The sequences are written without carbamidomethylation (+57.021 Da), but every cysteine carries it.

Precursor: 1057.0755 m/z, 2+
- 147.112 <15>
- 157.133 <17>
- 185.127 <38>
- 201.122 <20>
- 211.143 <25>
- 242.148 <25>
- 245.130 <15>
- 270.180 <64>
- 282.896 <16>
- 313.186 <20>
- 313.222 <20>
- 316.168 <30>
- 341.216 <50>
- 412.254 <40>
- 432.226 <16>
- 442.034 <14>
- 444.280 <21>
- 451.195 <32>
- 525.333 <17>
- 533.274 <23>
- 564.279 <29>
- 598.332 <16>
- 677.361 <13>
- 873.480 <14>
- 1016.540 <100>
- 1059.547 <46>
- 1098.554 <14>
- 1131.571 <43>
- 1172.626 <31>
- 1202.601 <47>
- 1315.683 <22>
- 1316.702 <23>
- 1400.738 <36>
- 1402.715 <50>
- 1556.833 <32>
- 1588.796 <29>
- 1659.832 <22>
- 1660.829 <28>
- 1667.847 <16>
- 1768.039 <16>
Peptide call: GVLAIAWSLADPELLLSCGK 0.99
Formula: C96H157N23O28S
Mass error: +3.6 ppm
Matched intensity: 57%
Bond coverage: 13 of 19
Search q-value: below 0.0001
Source protein: Protein transport protein Sec31A (SEC31A, A0A671WPR0)
Protein's organism: Sparus aurata
Neutral mass: 2112.136 Da
Residues the ladder does not order: G1-L3, P12-L14, S17-G19
Marked peaks: 147.112 y1, 451.195 y4, 564.279 y5, 677.361 y6, 1016.540 y9, 1131.571 y10, 1202.601 y11, 1315.683 y12, 1402.715 y13, 1588.796 y14, 1659.832 y15, 270.180 b3, 341.216 b4, 525.333 b6, 313.222 a4, 157.133 LA-CO internal, 185.127 LA internal, 201.122 SL internal, 1660.829 y15 13C

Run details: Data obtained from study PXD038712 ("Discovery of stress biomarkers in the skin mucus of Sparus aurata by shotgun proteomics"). The biological source of the sample is Sparus aurata. Sample details: material: skin mucus; treatment: hypoxia. The enzyme used for digestion was trypsin. Instrument of acquisition: Q Exactive.